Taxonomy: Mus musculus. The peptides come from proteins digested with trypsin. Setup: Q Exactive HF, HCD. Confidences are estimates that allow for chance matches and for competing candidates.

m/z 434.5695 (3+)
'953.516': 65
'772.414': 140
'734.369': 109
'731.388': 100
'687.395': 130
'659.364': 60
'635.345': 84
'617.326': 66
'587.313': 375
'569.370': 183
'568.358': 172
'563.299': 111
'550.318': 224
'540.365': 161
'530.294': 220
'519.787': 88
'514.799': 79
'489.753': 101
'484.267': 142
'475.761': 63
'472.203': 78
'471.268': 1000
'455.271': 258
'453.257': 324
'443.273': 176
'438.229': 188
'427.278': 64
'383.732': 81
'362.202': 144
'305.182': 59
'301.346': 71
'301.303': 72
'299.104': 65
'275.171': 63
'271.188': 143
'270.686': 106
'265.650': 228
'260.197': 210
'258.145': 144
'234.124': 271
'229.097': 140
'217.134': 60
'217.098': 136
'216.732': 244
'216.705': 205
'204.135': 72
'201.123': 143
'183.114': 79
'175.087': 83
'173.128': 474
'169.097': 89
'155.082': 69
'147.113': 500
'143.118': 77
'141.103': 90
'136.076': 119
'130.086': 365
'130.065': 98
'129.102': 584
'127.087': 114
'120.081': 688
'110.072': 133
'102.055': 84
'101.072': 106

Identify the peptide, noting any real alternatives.
RLGGSPFGPAGTGK (0.99)

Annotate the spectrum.
120.081  imm. F
127.087  b2-NH3(2+)
129.102  y1-H2O
130.086  y1-NH3
141.103  PA-CO internal
147.113  y1
155.082  GP internal
169.097  PA internal
204.135  y2
265.650  y6(2+)
305.182  y3
362.202  y4
443.273  a5
453.257  b5-H2O
471.268  b5
530.294  y6
550.318  b6-H2O
587.313  y7
772.414  b8